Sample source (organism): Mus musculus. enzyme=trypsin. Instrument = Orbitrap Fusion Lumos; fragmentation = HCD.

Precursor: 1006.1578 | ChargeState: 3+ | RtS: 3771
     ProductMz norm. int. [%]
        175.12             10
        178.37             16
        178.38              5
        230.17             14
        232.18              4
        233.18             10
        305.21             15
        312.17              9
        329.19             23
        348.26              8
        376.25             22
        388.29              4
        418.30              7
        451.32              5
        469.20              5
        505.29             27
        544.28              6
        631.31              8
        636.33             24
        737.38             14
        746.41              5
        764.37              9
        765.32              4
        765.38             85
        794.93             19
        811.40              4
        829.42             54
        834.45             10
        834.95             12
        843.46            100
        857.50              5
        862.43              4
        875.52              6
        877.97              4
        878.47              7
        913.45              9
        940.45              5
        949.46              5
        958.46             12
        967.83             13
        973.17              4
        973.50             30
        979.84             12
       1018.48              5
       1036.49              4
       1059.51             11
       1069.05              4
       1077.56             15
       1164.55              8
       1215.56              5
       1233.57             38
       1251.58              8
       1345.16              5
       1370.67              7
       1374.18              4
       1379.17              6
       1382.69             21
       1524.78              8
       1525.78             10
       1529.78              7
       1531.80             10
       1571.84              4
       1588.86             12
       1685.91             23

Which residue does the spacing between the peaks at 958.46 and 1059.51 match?
The spacing of 101.05 matches threonine (T), whose residue mass is 101.05.

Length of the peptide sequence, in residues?
It contains 22 residues.

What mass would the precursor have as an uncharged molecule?
Applying (m/z − 1.00728) × 3 yields 3015.452 Da.

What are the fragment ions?
175.12 = y1+ +R, 329.19 = y3+ +PG, 544.28 = y5+ +SQ, 631.31 = y6+ +S, 829.42 = y8+ +PT, 958.46 = y9+ +E, 1059.51 = y10+ +T, 746.41 = y11++ +K[TMTpro], 1588.86 = y12+ +P, 794.93 = y12++, 1685.91 = y13+ +P, 843.46 = y13++, 376.25 = b1+ +[TMTpro]-A, 505.29 = b2+ +E, 636.33 = b3+ +M, 765.38 = b4+ +E, 862.43 = b5+ +P, 949.46 = b6+ +S, 1036.49 = b7+ +S, 1164.55 = b8+ +Q, 312.17 = y3-NH3+, 811.40 = y8-H2O+, 940.45 = y9-H2O+, 1571.84 = y12-NH3+, 834.45 = y13-H2O++, 834.95 = y13-NH3++, 877.97 = y14-H3PO4++, 1077.56 = y18-H3PO4++, 1018.48 = b7-H2O+, 1233.57 = b9-H3PO4+, 348.26 = a1+, 737.38 = a4+, 973.50 = precursor-H3PO4+++, 857.50 = int PPK[TMTpro]TE, 305.21 = cleaved tag, 878.47 = y14-H3PO4++ 13C

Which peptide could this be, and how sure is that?
[TMTpro]-AEMEPSSQS[Phospho]PPK[TMTpro]TEPTSSQPGR - 99%

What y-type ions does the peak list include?
y1, y3, y5, y6, y8, y9, y10, y11, y12 and y13.